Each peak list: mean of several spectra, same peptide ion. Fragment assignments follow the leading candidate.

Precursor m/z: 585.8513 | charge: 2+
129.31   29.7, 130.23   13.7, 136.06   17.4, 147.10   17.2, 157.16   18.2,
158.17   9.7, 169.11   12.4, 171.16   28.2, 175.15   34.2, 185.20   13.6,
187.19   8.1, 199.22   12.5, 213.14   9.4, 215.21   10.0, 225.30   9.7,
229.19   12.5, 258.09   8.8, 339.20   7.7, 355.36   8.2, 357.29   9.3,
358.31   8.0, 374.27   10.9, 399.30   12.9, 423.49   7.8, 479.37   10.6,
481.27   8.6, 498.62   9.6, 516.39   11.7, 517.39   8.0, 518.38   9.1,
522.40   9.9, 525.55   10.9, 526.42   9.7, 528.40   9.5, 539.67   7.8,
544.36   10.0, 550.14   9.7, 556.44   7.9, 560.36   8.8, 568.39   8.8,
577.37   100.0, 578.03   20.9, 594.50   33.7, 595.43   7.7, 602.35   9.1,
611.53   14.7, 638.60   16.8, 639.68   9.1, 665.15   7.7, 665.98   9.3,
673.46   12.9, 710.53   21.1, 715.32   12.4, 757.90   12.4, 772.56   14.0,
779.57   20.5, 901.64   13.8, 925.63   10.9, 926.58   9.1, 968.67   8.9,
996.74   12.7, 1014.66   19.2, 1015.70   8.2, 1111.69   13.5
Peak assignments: 175.15 = y1 +R, 374.27 = y3 +QA, 560.36 = y5 +VS, 673.46 = y6 +L, 772.56 = y7 +V, 901.64 = y8 +E, 1014.66 = y9 +L, 399.30 = b3 +RLE, 611.53 = b5 +VL, 710.53 = b6 +V, 925.63 = b8 +SQ, 996.74 = b9 +A, 157.16 = y1-18, 229.19 = y2-17, 357.29 = y3-17, 481.27 = b4-17, 594.50 = b5-17, 779.57 = b7-18, 968.67 = a9, 595.43 = b5-17 iso1, 1015.70 = y9 iso1
Call: RLEVLVSQAR (very high, 99%)
Calculated mass: 1169.6881 Da | Share of listed intensity explained: 35% | Cleavages seen: 9 of 9 | Residues whose order the peaks leave open: none

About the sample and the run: The biological material was derived from Zea mays. Fragmented using HCD. Fragment masses are of low resolution, good to about 0.5 m/z.